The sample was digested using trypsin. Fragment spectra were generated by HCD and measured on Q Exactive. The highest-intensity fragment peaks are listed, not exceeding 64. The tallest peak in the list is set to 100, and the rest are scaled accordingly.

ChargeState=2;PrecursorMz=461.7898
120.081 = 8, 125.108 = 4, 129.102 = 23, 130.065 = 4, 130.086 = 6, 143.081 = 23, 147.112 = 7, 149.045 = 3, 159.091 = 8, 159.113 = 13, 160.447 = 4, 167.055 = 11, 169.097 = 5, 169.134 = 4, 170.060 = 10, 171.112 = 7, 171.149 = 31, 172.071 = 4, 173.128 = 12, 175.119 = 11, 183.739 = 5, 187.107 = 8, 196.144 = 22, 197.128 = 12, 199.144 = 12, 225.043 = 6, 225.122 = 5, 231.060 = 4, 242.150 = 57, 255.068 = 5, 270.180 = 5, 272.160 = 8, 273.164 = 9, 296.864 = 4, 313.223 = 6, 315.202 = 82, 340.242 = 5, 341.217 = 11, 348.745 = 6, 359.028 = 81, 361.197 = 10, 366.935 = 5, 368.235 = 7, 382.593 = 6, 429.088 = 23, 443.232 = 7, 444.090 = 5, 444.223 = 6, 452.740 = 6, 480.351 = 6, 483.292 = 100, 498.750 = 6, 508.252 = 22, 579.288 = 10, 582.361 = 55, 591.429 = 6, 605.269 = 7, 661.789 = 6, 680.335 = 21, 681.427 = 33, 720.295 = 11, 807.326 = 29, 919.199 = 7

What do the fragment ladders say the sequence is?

Taking the precursor at m/z 461.7898 with its charge of 2+, we get a neutral mass of 921.565 Da.

The y ladder begins at 19.018 (water plus a proton) and is read from the C-terminus:
y1 147.112: +128.094 = K
y3 315.202: +168.090 = possibly A + P
y5 483.292: +168.090 = possibly A + P
y6 582.361: +99.069 = V
y7 681.427: +99.066 = V
From the last y ion to the whole peptide (MH+): 241.15 = possibly L/I + Q

In the b series, reading runs from the N-terminus and begins at a proton (1.007):
b2 143.081: +142.074 = perhaps A + A
b3 242.150: +99.069 = V
b4 341.217: +99.067 = V

These steps get as far as {142.074}VVV{168.090}{168.090}K, leaving the gaps open.

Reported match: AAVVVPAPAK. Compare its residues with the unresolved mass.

AA accounts for the 142.074 gap (calc. 142.074).
PA accounts for the 168.090 gap (calc. 168.090).
PA accounts for the 168.090 gap (calc. 168.090).
Calculated mass 921.565 Da; observed 921.565 Da.

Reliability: 0.99
Marked peaks:
y1-H2O	129.102
y1-NH3	130.086
b2	143.081
y1	147.112
b3	242.150
internal AVV	270.180
a4	313.223
y3	315.202
b4	341.217
y5	483.292
y6	582.361
y7	681.427